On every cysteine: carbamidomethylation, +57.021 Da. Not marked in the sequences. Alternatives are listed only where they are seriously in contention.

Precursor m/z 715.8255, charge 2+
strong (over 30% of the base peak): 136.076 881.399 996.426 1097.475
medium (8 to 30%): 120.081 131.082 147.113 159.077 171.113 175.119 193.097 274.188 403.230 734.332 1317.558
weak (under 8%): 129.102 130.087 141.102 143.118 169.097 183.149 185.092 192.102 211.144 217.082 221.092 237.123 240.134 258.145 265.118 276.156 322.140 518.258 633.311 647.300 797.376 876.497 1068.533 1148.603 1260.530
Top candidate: IGYTDFSEDEVR 99%
PTMs: none; Chemical formula: C62H91N15O24; Precursor mass error: +0.2 ppm; Cleavages seen: 11 of 11; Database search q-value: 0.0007; Measured neutral mass: 1429.636 Da
Peak labels: 120.081 [F immonium], 136.076 [Y immonium], 143.118 [a2], 171.113 [b2], 175.119 [y1], 193.097 [internal GY-CO], 217.082 [internal TD], 221.092 [internal GY], 237.123 [internal YT-CO], 265.118 [internal YT], 274.188 [y2], 322.140 [internal GYT], 403.230 [y3], 518.258 [y4], 647.300 [y5], 734.332 [y6], 881.399 [y7], 996.426 [y8], 1097.475 [y9], 1260.530 [y10], 1317.558 [y11]

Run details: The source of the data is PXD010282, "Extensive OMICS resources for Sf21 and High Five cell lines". Species in the dataset: Spodoptera frugiperda and Trichoplusia ni. Experimental condition: strain: Sf21; material: cells; extract: tryptic peptides, high pH reversed-phase prefractionated; method: MaxQuant Andromeda peak list, HCD FTMS. Peptides were produced with trypsin as the protease. Peaks come from MaxQuant's processed lists, in which most multiply charged fragments are given as 1+.